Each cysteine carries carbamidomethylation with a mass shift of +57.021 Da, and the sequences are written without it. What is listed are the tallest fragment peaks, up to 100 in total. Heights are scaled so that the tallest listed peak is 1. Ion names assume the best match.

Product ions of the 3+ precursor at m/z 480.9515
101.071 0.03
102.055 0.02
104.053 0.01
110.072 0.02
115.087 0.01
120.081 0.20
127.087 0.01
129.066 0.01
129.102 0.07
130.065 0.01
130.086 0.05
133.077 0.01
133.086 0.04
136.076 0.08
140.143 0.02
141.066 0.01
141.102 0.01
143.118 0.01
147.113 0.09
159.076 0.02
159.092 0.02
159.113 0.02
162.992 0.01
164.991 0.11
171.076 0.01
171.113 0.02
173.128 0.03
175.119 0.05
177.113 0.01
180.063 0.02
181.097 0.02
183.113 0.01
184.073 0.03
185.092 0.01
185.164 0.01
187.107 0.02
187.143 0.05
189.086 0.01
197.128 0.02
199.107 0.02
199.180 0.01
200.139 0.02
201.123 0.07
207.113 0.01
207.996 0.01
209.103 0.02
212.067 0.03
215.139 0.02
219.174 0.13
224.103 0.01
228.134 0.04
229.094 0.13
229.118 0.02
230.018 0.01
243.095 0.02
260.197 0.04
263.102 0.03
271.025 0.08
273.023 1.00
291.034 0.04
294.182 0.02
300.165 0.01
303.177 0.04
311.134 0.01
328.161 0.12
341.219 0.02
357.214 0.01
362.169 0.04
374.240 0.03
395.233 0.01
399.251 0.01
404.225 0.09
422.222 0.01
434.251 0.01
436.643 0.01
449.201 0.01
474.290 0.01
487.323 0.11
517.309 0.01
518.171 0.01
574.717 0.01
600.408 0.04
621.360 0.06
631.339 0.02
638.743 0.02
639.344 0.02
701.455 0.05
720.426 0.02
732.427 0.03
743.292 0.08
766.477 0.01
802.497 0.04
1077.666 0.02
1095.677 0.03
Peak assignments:
147.113: y1 +K
260.197: y2 +I
374.240: y3 +N
487.323: y4 +L
600.408: y5 +L
701.455: y6 +T
802.497: y7 +T
229.094: b2 +NN
328.161: b3 +V
639.344: b6 +PTL
129.102: y1-H2O
130.086: y1-NH3
357.214: y3-NH3
1095.677: y10-H2O
212.067: b2-NH3
311.134: b3-NH3
300.165: a3
341.219: internal-LLN
Best hit: NNVPTLTTLLNIK
How sure: 0.99
Calculated mass: 1439.8348 Da | Intensity explained: 22% | Cleavages seen: 9 of 12 | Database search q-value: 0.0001 | Protein: Uncharacterized protein tnxba isoform X1 (tnxba, A0AC58HJB9) | Location: 1116-1128 | Species: Danio rerio | Stretches of unproven order: P4-L6

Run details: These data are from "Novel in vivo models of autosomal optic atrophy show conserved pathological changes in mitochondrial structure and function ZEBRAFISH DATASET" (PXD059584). The sample is from Danio rerio. Proteolysis was carried out with trypsin. Measured on Q Exactive. Note that fragments of known charge are reported as if singly charged.